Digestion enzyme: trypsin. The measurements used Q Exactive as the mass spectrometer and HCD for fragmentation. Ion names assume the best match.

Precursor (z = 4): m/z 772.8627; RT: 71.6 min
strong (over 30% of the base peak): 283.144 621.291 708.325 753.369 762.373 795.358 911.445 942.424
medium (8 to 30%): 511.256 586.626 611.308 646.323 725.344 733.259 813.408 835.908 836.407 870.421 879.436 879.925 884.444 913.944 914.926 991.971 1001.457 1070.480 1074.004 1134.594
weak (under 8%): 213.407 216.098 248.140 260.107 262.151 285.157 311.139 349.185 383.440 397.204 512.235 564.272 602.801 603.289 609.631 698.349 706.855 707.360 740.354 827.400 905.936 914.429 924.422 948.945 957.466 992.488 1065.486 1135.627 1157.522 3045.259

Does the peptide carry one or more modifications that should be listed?
No modifications to list.

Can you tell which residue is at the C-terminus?
Arginine (R).

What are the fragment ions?
- y8, 795.358
- b14++, 762.373
- y9, 942.424
- y7, 708.325
- y6, 621.291
- b14-H2O++, 753.369
- b15++ isotope, 836.407
- b9++, 511.256
- b15++, 835.908
- b7, 813.408
- b20++, 1074.004
- y10, 1070.480
- b16++, 879.436
- b16-H2O++, 870.421
- b17-NH3++ isotope, 914.926
- b8, 884.444
- b19-NH3++, 1001.457
- b11++, 611.308
- b10, 1134.594
- b16+++, 586.626
- b12-NH3++, 646.323
- b17-H2O++, 913.944
- b20-NH3++, 1065.486
- b13++, 698.349
- int. SQ, 216.098
- y9-H2O, 924.422
- b17-NH3++, 914.429
- b11-NH3++, 602.801
- y5, 564.272
- y11, 1157.522
- y2, 262.151
- b15-NH3++, 827.400
- y6-H2O, 603.289
- y3, 349.185

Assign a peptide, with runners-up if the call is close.
1) RLLEGEDAHLSSSQFSSSSQFSSGSQSSR, 0.99

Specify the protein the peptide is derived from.
Keratin, type I cytoskeletal 14 (Krt14, Q61781), residues 423 to 451.

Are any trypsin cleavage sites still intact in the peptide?
Yes, 1; the enzyme did not cut after R1.

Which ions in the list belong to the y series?
y2, y3, y5, y6, y7, y8, y9, y10 and y11.

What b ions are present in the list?
b7, b8, b9, b10, b11, b13, b14, b15, b16 and b20.